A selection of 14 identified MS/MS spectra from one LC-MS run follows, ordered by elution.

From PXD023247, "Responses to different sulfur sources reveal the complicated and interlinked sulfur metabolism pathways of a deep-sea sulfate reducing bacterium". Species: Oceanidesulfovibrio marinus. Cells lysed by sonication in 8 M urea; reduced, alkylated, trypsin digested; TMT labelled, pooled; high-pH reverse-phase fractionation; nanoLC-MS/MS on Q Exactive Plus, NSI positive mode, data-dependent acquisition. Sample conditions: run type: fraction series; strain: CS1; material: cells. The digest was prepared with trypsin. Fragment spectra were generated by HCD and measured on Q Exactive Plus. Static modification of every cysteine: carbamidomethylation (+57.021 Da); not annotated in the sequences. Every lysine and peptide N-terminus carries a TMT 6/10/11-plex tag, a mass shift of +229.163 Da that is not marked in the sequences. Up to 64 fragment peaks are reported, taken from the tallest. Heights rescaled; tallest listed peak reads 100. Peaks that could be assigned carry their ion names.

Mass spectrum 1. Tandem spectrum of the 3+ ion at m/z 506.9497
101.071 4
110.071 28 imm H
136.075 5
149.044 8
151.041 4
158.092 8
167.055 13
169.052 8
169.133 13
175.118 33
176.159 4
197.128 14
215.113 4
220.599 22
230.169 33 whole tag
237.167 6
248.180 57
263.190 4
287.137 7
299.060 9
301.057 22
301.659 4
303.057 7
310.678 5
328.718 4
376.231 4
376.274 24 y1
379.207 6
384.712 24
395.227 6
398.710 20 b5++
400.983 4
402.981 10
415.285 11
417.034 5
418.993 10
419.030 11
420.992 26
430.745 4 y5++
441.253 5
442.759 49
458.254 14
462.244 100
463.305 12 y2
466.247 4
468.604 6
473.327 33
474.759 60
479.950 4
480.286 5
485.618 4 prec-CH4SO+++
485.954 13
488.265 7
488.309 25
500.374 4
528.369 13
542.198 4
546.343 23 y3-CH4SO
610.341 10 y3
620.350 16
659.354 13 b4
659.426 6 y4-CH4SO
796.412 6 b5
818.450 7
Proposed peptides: {"DSLNHIM[+15.9949]SK": "high, 90%"}
Chemical formula: C59[13C]8H113N15[15N]2O20S | Protein match: ATP-dependent Clp protease proteolytic subunit (clpP, A0A6P1ZFE2) | Protein's organism: Oceanidesulfovibrio marinus | Order taken from the database: D1-N4

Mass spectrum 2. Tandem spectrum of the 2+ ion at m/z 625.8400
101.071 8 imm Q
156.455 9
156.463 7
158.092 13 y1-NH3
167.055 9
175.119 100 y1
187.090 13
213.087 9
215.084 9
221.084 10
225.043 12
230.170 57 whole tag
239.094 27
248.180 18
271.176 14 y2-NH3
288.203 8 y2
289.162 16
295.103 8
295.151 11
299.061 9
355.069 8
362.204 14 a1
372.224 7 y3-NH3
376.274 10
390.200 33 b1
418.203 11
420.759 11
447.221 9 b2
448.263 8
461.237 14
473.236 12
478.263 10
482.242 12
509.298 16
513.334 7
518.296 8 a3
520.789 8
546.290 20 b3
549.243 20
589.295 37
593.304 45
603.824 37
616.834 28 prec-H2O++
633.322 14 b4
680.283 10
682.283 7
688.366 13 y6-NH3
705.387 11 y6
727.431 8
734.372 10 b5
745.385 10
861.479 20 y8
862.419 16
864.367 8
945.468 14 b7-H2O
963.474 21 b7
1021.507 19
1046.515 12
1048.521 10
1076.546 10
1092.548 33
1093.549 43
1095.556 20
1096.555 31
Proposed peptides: {"CGVSTQTIR": "very high, 99%"}
Chemical formula: C48[13C]4H92N15[15N]O17S | Protein match: DeoR family transcriptional regulator (DQK91_18130, A0A6P1ZD22) | Protein's organism: Oceanidesulfovibrio marinus | Order taken from the database: Q6-T7

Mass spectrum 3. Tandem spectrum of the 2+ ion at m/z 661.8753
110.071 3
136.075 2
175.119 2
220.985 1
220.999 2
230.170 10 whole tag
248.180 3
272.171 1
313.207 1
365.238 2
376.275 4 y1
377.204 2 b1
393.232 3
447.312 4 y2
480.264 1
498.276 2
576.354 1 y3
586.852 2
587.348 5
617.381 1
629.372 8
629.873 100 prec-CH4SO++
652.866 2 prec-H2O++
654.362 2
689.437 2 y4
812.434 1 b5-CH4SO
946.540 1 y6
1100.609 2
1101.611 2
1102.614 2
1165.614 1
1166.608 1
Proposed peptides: {"M[+15.9949]QELEAK": "high, 90%"}
Chemical formula: C51[13C]8H101N11[15N]2O18S | Order taken from the database: Q2-E3

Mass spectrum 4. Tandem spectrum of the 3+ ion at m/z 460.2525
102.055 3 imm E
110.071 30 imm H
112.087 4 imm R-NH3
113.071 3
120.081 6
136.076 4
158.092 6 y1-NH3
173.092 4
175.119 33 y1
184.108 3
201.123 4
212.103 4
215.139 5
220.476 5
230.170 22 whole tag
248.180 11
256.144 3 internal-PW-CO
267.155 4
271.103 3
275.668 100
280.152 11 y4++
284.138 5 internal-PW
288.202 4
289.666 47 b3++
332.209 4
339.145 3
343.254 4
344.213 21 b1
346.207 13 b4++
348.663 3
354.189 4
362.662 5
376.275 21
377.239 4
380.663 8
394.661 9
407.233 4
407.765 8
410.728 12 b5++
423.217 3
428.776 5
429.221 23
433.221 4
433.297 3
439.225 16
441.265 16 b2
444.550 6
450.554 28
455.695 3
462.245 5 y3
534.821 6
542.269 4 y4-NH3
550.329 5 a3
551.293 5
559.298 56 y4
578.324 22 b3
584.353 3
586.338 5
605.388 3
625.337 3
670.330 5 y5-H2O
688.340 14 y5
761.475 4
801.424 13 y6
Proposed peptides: {"NPHLEPWTR": "very high, 99%"}
Chemical formula: C60[13C]4H96N17[15N]O16 | Protein match: CTP synthase (pyrG, A0A6P1ZC07) | Protein's organism: Oceanidesulfovibrio marinus | Order taken from the database: W7-T8

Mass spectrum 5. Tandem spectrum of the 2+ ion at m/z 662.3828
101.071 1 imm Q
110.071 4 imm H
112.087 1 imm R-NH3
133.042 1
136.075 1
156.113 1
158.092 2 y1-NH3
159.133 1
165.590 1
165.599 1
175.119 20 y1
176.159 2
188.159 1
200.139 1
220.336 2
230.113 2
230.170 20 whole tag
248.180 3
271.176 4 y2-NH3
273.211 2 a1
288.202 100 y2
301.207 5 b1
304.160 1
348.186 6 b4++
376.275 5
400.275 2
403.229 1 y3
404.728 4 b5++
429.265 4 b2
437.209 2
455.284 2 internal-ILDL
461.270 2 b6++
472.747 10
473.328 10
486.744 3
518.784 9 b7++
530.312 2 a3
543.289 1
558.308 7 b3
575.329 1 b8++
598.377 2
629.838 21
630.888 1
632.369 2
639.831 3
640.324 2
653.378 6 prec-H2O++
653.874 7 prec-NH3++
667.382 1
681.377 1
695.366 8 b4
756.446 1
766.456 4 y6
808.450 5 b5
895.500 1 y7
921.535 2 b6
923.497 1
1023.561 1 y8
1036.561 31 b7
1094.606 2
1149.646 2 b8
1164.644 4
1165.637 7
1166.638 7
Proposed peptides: {"AQEHILDLR": "very high, 99%"}
Chemical formula: C55[13C]4H99N16[15N]O17 | Order taken from the database: none

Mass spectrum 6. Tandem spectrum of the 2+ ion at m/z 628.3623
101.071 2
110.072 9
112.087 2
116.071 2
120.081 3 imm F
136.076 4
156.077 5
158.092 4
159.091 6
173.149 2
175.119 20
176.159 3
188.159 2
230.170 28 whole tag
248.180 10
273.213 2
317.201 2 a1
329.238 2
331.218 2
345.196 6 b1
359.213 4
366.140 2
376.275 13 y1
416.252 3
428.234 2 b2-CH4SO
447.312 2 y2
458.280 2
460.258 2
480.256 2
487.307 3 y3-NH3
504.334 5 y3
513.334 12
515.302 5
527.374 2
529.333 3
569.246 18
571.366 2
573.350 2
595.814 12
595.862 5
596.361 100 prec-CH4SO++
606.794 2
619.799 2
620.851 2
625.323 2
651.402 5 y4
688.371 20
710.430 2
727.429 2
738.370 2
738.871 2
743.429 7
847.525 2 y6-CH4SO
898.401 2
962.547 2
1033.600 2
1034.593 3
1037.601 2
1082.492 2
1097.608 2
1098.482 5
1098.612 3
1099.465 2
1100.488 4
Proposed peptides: {"DM[+15.9949]IFGAK": "high, 90%"}
Chemical formula: C51[13C]8H96N10[15N]2O15S | Order taken from the database: M2-I3

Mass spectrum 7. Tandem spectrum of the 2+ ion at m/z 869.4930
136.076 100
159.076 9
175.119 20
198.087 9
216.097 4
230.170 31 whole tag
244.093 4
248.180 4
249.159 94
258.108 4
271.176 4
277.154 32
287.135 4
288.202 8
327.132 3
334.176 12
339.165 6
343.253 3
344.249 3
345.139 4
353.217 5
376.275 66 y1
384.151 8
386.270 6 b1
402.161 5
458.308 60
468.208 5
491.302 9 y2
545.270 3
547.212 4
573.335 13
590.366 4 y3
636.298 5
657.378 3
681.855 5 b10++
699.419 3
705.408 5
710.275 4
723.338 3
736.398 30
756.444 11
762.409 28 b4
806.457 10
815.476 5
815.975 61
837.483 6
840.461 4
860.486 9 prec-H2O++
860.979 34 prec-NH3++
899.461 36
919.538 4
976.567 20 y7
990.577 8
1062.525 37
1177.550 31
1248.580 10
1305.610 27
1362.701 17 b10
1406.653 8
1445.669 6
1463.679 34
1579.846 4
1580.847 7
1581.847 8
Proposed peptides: {"RFNDMLAAVDK": "very high, 98%"}
Chemical formula: C71[13C]8H130N18[15N]2O21S | Protein match: Exopolyphosphatase (DQK91_06970, A0A6P1ZKI2) | Protein's organism: Oceanidesulfovibrio marinus | Order taken from the database: F2-D4, M5-A8

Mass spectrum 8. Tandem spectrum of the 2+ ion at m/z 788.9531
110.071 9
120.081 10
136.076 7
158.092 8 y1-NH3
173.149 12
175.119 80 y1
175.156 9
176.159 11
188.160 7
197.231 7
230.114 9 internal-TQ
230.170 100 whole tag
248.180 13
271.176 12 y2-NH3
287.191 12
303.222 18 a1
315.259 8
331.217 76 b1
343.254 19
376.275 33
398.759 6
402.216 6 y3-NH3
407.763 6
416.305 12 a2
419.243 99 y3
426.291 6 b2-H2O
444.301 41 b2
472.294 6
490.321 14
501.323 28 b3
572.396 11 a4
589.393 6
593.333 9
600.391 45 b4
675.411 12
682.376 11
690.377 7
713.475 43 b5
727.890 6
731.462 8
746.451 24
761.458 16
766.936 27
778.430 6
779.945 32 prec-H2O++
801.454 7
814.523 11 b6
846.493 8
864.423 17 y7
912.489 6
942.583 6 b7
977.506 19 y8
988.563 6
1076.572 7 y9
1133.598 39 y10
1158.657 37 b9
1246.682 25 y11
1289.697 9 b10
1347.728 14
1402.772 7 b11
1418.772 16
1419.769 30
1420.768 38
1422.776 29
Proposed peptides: {"TIGVITQTDMIR": "very high, 99%"}
Chemical formula: C65[13C]4H122N17[15N]O21S | Order taken from the database: T8-D9

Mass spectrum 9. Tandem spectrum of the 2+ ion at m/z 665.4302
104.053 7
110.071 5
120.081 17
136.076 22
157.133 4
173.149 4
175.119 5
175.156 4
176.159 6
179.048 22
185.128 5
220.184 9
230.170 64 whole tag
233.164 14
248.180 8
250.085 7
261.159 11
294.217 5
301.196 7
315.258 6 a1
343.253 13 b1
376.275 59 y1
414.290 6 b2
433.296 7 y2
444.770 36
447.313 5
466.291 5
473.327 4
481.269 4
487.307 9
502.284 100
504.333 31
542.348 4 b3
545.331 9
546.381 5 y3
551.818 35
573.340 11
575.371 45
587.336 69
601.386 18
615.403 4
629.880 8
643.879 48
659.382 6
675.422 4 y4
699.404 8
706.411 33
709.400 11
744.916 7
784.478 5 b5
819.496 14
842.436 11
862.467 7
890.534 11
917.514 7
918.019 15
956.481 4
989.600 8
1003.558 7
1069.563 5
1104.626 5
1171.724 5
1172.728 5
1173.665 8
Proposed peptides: {"LAQLEIGK": "high, 90%"}
Chemical formula: C55[13C]8H110N12[15N]2O16 | Order taken from the database: none

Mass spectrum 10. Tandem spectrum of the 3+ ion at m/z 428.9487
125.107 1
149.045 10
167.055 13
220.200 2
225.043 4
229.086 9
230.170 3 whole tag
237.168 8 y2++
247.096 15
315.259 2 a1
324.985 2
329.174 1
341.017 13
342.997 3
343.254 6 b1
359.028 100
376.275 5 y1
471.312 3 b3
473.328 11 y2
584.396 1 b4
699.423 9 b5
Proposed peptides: {"IAGIDLPK": "very high, 99%"}
Chemical formula: C54[13C]8H107N11[15N]2O15 | Protein match: Small ribosomal subunit protein uS13 (rpsM, A0A6P1ZCU5) | Protein's organism: Oceanidesulfovibrio marinus | Order taken from the database: A2-G3

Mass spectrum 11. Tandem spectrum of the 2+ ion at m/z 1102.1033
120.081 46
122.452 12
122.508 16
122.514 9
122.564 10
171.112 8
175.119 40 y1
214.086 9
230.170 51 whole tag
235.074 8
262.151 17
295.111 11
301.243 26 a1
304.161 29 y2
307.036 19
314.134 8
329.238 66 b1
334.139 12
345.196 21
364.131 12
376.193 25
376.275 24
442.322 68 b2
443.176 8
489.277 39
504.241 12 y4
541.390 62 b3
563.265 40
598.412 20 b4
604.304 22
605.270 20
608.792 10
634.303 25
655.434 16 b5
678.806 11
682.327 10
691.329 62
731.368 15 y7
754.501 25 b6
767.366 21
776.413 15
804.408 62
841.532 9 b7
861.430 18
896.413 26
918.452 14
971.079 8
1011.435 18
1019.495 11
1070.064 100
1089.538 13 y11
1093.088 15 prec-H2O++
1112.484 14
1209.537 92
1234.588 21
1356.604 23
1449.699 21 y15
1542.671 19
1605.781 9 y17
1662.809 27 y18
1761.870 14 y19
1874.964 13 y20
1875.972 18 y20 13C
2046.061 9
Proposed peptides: {"VLVGGVSSSVGMAVGAVAEER": "very high, 99%"}
Chemical formula: C91[13C]4H164N25[15N]O31S | Protein match: Leucine-binding protein domain-containing protein (DQK91_05260, A0A6P1ZKE0) | Protein's organism: Oceanidesulfovibrio marinus | Order taken from the database: S8-V10, G11-V14, G15-V17, A18-E19

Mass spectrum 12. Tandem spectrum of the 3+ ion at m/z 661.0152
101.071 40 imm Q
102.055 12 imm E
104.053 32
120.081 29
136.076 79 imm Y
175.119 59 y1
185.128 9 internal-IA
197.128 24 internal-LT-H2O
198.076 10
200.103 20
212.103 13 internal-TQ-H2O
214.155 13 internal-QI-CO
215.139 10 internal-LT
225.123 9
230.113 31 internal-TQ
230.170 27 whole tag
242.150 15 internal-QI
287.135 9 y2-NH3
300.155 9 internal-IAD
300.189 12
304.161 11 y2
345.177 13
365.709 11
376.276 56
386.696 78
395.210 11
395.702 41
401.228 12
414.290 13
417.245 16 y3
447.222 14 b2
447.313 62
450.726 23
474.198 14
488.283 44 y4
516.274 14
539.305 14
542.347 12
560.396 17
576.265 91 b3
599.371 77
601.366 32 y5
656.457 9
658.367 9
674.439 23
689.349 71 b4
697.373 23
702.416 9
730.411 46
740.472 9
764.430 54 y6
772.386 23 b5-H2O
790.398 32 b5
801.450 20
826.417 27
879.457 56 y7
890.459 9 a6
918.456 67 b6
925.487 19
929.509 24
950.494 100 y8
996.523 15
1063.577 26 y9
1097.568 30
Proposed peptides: {"GCELTQIADYLALER": "very high, 99%"}
Chemical formula: C83[13C]4H142N21[15N]O28S | Order taken from the database: G1-C2
Likely also present: LAQGMAQLQSATITAVESAGLGHR, charge 4, m/z 660.61; its peaks: b2 414.290, y5 539.305, b3 542.347, b4 599.371, y7 697.373, b5 730.411, b6 801.450, y8 826.417, y9 925.487, b7 929.509, y10 996.523, y11 1097.568

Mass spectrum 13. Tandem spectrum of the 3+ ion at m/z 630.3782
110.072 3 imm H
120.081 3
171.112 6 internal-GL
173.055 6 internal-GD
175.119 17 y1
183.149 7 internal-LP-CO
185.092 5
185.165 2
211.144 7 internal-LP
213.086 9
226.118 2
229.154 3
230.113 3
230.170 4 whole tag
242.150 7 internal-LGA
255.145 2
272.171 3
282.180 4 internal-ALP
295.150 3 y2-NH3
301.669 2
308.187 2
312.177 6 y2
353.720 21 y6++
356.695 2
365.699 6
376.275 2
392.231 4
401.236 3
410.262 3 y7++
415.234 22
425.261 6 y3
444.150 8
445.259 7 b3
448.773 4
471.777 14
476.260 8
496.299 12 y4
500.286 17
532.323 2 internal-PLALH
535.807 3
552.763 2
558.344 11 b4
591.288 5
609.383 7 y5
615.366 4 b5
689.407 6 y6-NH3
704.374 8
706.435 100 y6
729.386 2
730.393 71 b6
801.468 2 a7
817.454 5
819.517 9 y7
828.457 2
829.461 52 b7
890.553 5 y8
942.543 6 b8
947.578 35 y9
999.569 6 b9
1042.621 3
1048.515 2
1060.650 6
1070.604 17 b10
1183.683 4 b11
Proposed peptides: {"TGGLGDVLGALPLALHR": "very high, 99%"}
Chemical formula: C82[13C]4H146N23[15N]O23 | Protein match: Glycogen synthase (glgA, A0ABX6NBJ3) | Protein's organism: Oceanidesulfovibrio marinus | Order taken from the database: T1-G3

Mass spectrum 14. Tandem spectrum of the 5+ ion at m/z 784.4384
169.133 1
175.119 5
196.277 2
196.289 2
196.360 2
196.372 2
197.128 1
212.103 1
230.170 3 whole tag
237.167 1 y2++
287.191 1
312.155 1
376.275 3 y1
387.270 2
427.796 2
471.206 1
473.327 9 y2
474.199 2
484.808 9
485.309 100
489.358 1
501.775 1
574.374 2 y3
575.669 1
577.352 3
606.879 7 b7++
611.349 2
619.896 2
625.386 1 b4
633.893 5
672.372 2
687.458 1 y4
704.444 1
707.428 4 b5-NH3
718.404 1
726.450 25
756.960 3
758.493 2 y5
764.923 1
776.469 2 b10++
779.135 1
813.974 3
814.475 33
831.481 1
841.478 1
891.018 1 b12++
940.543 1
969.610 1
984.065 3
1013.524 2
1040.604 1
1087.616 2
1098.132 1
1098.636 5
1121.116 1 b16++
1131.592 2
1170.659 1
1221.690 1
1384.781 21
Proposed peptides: {"NPALVMKPIETQTETEVPNFDYAIALTPK": "high, 90%"}
Chemical formula: C170[13C]12H292N37[15N]3O52S | Protein match: Pyruvate:ferredoxin oxidoreductase (nifJ, A0ABX6NC80) | Protein's organism: Oceanidesulfovibrio marinus | Order taken from the database: N1-L4, V5-K7, P8-E10, T11-Q12, T13-E16, V17-I24
Likely also present: GPLKDPSIFVDPIELVR, charge 3, m/z 785.14; its peaks: y1 175.119, y3 387.270, y6 726.450, y7 841.478, y8 940.543, b5 969.610, y9 1087.616, y12 1384.781